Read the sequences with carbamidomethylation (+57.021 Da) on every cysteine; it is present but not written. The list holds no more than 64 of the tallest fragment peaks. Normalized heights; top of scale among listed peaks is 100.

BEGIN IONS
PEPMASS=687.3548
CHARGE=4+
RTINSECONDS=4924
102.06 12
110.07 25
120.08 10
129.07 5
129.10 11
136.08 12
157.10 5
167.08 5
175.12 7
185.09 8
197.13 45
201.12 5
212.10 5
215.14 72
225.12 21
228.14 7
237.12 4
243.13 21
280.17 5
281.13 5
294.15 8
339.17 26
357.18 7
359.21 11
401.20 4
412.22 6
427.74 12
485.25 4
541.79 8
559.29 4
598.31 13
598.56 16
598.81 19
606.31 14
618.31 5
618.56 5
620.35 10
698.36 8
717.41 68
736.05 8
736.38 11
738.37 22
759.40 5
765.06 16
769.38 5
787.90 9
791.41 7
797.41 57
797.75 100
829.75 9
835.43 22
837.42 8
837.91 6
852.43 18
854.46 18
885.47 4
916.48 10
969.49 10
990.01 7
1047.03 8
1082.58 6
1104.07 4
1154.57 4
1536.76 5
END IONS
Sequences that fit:
1. ELNPSLNFKEVTYELDHPGFQIR, near certain, 99%
Theoretical neutral mass: 2745.3762 Da
Matched intensity: 84%
From protein: CCR4-NOT transcription complex subunit 1 (CNOT1, A5YKK6)
Precursor neutral mass: 2745.390 Da
Order not fixed by the main ion series: E1-L2, T12-Y13, G19-I22
Matched peaks: 797.75 [y(20) 3+ isotope]; 215.14 [a(2)]; 717.41 [y(6)]; 797.41 [y(20) 3+]; 339.17 [b(3)-H2O]; 110.07 [immonium H]; 835.43 [y(21) 3+]; 738.37 [y(12) 2+]; 225.12 [b(2)-H2O]; 243.13 [b(2)]; 598.81 [y(20) 4+ 2nd isotope]; 854.46 [y(7)]; 852.43 [y(14) 2+]; 765.06 [y(19) 3+]; 598.56 [y(20) 4+ isotope]; 606.31 [y(10) 2+]; 598.31 [y(20) 4+]; 427.74 [y(7) 2+]; 102.06 [a(1)]; 136.08 [immonium Y]; 359.21 [y(6) 2+]; 736.38 [y(18) 3+ isotope]; 969.49 [y(8)]; 620.35 [y(5)]; 916.48 [y(15) 2+]; 120.08 [immonium F]; 787.90 [y(13) 2+]; 1047.03 [y(17) 2+]; 541.79 [y(9) 2+]; 185.09 [PS internal]; 698.36 [y(17) 3+]; 736.05 [y(18) 3+]; 175.12 [y(1)]; 228.14 [LN internal]; 357.18 [b(3)]; 990.01 [y(16) 2+]; 412.22 [LNPS internal]; 1082.58 [y(9)]; 167.08 [PS-H2O internal]; 157.10 [PS-CO internal]; 212.10 [NP internal]; 759.40 [b(13)-H2O 2+]; 201.12 [SL internal]; 559.29 [PSLNF internal]; 485.25 [y(8) 2+]

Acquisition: Sample source (organism): Homo sapiens. Sample conditions: extract: whole proteome; method: triplex SILAC (light/medium/heavy), basic reversed-phase fractionation, Q Exactive; silac mix: light DMSO, medium lenalidomide 1 uM, heavy lenalidomide 10 uM; fraction: 13. The proteins underwent trypsin digestion. Dissociation method: HCD.